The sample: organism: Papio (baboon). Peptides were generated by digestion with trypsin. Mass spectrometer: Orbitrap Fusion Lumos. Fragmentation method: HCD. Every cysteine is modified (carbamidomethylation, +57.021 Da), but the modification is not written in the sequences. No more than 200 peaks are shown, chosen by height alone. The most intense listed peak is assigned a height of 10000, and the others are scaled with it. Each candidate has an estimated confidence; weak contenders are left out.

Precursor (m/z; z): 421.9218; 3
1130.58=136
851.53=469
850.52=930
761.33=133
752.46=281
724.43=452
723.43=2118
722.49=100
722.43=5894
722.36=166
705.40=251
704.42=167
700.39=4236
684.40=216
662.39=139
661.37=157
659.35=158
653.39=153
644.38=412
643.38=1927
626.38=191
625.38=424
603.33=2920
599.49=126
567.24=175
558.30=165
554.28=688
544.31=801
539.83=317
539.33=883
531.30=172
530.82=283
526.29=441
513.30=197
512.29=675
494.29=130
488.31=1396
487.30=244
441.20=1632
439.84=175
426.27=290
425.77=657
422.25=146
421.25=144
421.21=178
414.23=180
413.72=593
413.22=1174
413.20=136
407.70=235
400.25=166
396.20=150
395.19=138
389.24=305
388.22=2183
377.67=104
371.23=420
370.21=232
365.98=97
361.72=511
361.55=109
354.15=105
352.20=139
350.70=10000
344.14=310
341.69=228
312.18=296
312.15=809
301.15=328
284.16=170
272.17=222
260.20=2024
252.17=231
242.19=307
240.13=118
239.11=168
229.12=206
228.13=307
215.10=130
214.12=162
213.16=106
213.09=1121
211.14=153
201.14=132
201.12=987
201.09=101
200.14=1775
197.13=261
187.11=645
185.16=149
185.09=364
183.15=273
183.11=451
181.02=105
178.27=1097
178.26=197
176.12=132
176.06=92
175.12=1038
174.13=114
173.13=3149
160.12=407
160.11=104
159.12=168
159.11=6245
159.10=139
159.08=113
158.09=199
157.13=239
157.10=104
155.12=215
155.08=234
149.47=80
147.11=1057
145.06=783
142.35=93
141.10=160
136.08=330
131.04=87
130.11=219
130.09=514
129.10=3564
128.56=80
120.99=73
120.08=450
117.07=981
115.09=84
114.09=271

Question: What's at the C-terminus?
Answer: That is arginine (R).

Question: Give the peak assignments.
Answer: 175.12 (y1), 312.18 (y2), 413.22 (y3), 512.29 (y4), 625.38 (y5), 722.43 (y6), 361.72 (y6²⁺), 850.52 (y7), 425.77 (y7²⁺), 539.33 (y9²⁺), 187.11 (b2), 301.15 (b3), 752.46 (b7), 158.09 (y1-NH3), 396.20 (y3-NH3), 494.29 (y4-H2O), 704.42 (y6-H2O), 705.40 (y6-NH3), 530.82 (y9-NH3²⁺), 159.11 (a2), 160.12 (a2 isotope), 176.12 (y1 isotope), 414.23 (y3 isotope), 426.27 (y7²⁺ isotope), 513.30 (y4 isotope), 539.83 (y9²⁺ isotope), 626.38 (y5 isotope), 723.43 (y6 isotope), 724.43 (y6 2nd isotope), 851.53 (y7 isotope)

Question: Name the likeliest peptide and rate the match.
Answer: SVNIKPLVTHR
Confidence: 0.99

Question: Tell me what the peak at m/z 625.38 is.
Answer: m/z 625.38: y5, the last 5 residues (LVTHR), charge 1+.

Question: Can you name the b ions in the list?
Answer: b2, b3 and b7.

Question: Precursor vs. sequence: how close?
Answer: Theoretical m/z 421.9226; mass error -1.8 ppm.

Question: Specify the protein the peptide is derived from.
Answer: Sorbitol dehydrogenase (SORD, A0A2I3MAV2, Papio anubis), residues 315 to 325.